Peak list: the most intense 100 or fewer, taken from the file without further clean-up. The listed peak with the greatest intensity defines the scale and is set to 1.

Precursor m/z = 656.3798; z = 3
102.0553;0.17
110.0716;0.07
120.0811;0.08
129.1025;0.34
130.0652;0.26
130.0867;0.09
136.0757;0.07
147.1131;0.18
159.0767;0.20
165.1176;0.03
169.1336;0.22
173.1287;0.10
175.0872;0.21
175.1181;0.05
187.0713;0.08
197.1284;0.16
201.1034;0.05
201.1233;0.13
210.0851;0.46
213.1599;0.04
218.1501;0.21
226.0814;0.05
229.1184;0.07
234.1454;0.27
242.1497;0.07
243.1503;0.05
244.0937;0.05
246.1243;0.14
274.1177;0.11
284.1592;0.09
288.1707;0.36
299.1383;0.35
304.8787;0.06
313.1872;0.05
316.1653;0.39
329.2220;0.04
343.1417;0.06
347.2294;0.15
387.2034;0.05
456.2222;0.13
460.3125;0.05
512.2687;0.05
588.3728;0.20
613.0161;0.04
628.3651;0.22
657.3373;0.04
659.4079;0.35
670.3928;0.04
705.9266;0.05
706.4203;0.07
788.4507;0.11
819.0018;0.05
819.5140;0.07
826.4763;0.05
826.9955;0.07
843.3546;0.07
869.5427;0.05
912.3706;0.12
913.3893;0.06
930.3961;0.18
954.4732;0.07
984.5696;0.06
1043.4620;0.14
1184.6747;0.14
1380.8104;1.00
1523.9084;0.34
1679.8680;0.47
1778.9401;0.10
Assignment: IW[Oxidation]ASIPVSIDLKPIAEAK
Reliability: 75%
Peak labels: 102.0553 [immonium E], 129.1025 [y1-H2O], 130.0867 [y1-NH3], 147.1131 [y1], 201.1034 [y4-NH3^2+], 201.1233 [y2-NH3], 218.1501 [y2], 284.1592 [internal-PVS], 288.1707 [a2], 316.1653 [b2], 387.2034 [b3], 456.2222 [b4-H2O], 512.2687 [internal-PVSID], 628.3651 [y6], 670.3928 [b12^2+], 826.4763 [y16^2+], 869.5427 [y8], 984.5696 [y9], 1184.6747 [y11], 1380.8104 [y13]

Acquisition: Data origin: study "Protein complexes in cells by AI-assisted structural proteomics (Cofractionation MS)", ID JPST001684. The sample derives from Bacillus subtilis subsp. subtilis str. 168. Conditions of this sample: strain: 168. The protease here was trypsin. MS/MS acquired on Q Exactive.